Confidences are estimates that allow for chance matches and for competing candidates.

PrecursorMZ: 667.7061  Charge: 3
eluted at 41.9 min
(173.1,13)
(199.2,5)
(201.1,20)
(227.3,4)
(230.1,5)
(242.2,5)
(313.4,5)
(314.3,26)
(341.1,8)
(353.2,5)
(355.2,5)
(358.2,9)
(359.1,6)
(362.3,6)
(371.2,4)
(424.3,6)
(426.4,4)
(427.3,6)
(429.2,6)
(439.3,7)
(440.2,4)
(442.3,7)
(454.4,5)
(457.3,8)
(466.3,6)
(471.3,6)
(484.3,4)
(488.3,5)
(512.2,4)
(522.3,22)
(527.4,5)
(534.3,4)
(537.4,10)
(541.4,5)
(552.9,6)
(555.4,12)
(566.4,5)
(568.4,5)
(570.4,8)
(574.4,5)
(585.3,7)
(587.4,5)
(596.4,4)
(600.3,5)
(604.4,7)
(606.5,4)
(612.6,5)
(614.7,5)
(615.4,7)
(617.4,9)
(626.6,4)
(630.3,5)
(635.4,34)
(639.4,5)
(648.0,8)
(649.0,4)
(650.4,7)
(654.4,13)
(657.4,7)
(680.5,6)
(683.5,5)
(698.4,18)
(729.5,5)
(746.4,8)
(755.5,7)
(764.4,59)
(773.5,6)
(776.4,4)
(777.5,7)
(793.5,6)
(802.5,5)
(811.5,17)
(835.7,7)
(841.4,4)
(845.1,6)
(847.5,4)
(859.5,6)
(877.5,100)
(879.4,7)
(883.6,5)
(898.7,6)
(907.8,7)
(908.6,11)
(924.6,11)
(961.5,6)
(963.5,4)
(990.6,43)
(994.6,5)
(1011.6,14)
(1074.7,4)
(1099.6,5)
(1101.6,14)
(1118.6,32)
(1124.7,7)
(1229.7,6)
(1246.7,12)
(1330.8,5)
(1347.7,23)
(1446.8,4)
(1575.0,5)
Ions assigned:
* 173.1 = a2+
* 201.1 = b2+
* 314.3 = b3+
* 362.3 = y3+
* 427.3 = b4+
* 442.3 = b9++
* 466.3 = b5-H2O+
* 484.3 = b5+
* 522.3 = y4+
* 527.4 = a6+
* 537.4 = b6-H2O+
* 555.4 = b6+
* 635.4 = y5+
* 654.4 = b7+
* 746.4 = y6-H2O+
* 755.5 = b8+
* 764.4 = y6+
* 811.5 = b15-H2O++
* 859.5 = y7-H2O+
* 877.5 = y7+
* 883.6 = b9+
* 990.6 = y8+
* 994.6 = b10-NH3+
* 1011.6 = b10+
* 1101.6 = y9-NH3+
* 1118.6 = y9+
* 1124.7 = b11+
* 1229.7 = y10-NH3+
* 1246.7 = y10+
* 1347.7 = y11+
* 1446.8 = y12+
* 1575.0 = y14+
Likeliest peptide: SLIIGAVTQQIIELC[Carbamidomethyl]QSK
Estimated confidence: very high, 99%
Modified residues: carbamidomethylation on C15 | Molecular formula: C87H153N23O28S | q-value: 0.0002 | Observed mass: 2000.096 Da | Order not shown by the fragments: S1-L2, Q16-K18

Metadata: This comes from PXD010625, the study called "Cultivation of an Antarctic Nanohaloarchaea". Protease: trypsin. MS/MS acquired on Orbitrap Fusion Lumos. The fragment scans are low resolution (about ±0.5 m/z).